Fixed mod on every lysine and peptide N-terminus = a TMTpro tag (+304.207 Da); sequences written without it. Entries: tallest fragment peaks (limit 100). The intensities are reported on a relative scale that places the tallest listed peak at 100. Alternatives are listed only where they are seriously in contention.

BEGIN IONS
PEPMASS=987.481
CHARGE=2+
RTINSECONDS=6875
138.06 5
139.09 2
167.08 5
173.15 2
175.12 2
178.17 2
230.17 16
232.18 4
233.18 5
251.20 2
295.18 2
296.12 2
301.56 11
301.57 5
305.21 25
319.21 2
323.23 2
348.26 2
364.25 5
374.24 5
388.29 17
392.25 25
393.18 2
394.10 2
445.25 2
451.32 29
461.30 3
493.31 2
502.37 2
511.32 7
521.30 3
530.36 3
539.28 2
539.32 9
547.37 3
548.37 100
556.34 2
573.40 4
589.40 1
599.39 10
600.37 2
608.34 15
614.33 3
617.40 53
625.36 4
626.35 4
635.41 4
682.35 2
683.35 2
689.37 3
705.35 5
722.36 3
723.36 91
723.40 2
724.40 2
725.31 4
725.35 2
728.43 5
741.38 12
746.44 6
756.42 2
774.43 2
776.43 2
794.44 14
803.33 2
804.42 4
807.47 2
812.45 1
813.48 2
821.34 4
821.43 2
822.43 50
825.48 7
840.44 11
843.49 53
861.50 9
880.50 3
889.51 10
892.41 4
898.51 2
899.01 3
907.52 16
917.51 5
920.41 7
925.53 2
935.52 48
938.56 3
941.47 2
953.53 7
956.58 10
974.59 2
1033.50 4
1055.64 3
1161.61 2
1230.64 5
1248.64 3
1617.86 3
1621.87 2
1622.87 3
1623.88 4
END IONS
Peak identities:
m/z 451.32: y1 +K
m/z 548.37: y2 +P
m/z 941.47: y5 +PES[Phospho]
m/z 392.25: b1 +S
m/z 539.32: b2 +F
m/z 821.34: b4 +S[Phospho]D
m/z 920.41: b5 +V
m/z 1033.50: b6 +L
m/z 530.36: y2-H2O
m/z 617.40: y3-H3PO4
m/z 746.44: y4-H3PO4
m/z 843.49: y5-H3PO4
m/z 956.58: y6-H3PO4
m/z 1055.64: y7-H3PO4
m/z 521.30: b2-H2O
m/z 608.34: b3-H3PO4
m/z 723.36: b4-H3PO4
m/z 803.33: b4-H2O
m/z 822.43: b5-H3PO4
m/z 935.52: b6-H3PO4
m/z 1161.61: b8-H3PO4
m/z 364.25: a1
m/z 511.32: a2
m/z 892.41: a5
m/z 394.10: int(PES[Phospho])
m/z 305.21: whole tag
First choice: SFS[Phospho]DVLPES[Phospho]PK
Certainty: high
Other candidates: -
Mods: phosphorylation on S3 and phosphorylation on S9
Theoretical neutral mass: 1972.9445 Da
Explained intensity: 64%
Bond coverage: 7 of 10
Source protein: GTPase-activating Rap/Ran-GAP domain-like protein 3 (Garnl3, Q3V0G7)
Position in protein: 447-457
Residues whose order the peaks leave open: S3-D4, P7-S9

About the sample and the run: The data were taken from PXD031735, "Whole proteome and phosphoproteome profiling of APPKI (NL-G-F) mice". Sample source (organism): Mus musculus. Sample details: material: brain. Proteins were digested with trypsin. These are HCD spectra acquired on Q Exactive HF.